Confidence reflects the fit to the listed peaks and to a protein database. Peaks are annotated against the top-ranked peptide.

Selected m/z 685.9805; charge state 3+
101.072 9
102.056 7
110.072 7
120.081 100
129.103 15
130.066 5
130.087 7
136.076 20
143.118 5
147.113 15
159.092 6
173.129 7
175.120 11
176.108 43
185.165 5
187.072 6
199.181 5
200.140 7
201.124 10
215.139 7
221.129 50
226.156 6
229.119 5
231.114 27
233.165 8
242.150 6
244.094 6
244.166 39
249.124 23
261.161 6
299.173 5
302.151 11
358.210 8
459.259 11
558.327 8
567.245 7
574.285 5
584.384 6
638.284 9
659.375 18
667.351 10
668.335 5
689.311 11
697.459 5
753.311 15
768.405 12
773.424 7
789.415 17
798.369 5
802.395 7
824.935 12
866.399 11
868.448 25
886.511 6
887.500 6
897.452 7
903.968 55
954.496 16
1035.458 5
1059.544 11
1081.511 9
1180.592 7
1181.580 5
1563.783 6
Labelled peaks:
- 147.11: y1 +K
- 567.25: y5
- 638.28: y6 +A
- 753.31: y7 +D
- 866.40: y8 +L
- 129.10: y1-H2O
- 130.09: y1-NH3
- 574.29: y6-CH4SO
- 689.31: y7-CH4SO
- 802.40: y8-CH4SO
- 102.06: a1
- 215.14: a2
- 244.09: int GGE
- 120.08: immonium F
Putative peptide: ELGGESNFGDALLDAGESM(ox)K
Match confidence: high, 90%
Mods: oxidation on M19
Formula: C85H134N22O35S
Calculated mass: 2054.9103 Da
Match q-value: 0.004
Protein: Endophilin-A2 (SH3GL1, Q99961)

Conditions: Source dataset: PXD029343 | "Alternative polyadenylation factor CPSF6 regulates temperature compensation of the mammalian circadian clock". The sample was sourced from Homo sapiens. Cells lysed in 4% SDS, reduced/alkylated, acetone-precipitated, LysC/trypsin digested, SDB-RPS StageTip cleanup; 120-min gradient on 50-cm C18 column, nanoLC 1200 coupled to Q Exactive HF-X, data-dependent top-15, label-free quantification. Experimental condition: strain: U-2 OS; material: cells. Protease for the digest: trypsin. The peptide ions were fragmented by HCD.